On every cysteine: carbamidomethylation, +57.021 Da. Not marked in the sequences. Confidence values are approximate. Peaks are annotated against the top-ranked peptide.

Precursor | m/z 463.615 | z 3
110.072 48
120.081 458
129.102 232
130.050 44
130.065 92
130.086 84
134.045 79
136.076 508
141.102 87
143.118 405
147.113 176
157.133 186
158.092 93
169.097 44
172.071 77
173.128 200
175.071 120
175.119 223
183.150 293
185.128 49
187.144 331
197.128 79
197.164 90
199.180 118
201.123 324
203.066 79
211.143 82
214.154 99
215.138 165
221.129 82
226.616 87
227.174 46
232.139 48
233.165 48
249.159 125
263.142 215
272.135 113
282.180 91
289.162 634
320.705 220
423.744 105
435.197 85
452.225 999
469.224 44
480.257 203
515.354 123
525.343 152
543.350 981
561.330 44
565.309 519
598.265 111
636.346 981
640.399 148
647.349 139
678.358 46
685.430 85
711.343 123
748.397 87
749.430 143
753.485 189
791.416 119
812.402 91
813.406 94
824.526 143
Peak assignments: 175.119 y1 +R, 232.139 y2 +G, 289.162 y3 +G, 452.225 y4 +Y, 226.616 y4^2, 565.309 y5 +L, 636.346 y6 +A, 749.430 y7 +I, 423.744 y8^2 +P, 543.350 b5, 640.399 b6 +P, 320.705 b6^2, 753.485 b7 +I, 824.526 b8 +A, 158.092 y1-17, 272.135 y3-17, 435.197 y4-17, 525.343 b5-18, 515.354 a5, 157.133 IA-28 internal, 173.128 SI-28 internal, 183.150 IP-28 internal, 185.128 IA internal, 187.144 IT-28 internal, 197.128 IT-18 internal, 201.123 SI internal, 211.143 IP internal, 215.138 IT internal, 282.180 PIA internal, 136.076 immonium Y
Best hit: KITSIPIALYGGR - very high
Modifications: none | Calculated mass: 1387.8187 Da | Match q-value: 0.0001 | Species: Psylliodes chrysocephalus | Measured neutral mass: 1387.823 Da

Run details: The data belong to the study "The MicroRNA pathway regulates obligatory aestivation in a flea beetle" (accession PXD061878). Sample source (organism): Psylliodes chrysocephalus. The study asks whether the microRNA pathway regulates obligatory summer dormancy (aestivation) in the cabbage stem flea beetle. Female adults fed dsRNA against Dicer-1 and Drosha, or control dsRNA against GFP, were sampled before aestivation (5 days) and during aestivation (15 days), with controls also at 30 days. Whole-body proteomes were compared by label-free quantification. Proteins were cut into peptides with trypsin. MS2 spectra: HCD, acquired on Q Exactive.